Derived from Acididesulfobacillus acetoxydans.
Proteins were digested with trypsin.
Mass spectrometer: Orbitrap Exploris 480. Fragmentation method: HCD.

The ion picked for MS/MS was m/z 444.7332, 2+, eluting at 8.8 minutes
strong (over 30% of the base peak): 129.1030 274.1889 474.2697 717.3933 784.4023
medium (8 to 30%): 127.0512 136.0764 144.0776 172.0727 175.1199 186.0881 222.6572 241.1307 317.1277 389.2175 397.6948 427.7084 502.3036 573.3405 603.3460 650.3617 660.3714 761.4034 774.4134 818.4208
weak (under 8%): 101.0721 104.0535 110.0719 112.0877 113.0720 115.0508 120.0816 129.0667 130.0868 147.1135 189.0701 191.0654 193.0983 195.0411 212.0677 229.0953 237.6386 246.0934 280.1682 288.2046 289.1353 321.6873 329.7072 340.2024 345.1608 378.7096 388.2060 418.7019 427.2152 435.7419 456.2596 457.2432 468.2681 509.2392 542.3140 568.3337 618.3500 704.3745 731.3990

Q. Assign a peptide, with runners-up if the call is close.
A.
1. NGGGTLDVR [high]

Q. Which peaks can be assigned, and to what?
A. 112.09 = imm. R-NH3, 144.08 = a2, 172.07 = b2, 175.12 = y1, 212.07 = b3-NH3, 229.10 = b3, 274.19 = y2, 321.69 = y6-H2O^2, 378.71 = y8-H2O^2, 389.22 = y3, 502.30 = y4, 603.35 = y5, 660.37 = y6, 717.39 = y7, 774.41 = y8
Likely interfering peptide: AGGMVPTTR (2+, m/z 445.23): 129.07 = b2, 186.09 = b3, 317.13 = b4, 474.27 = y4, 573.34 = y5, 761.40 = y7, 818.42 = y8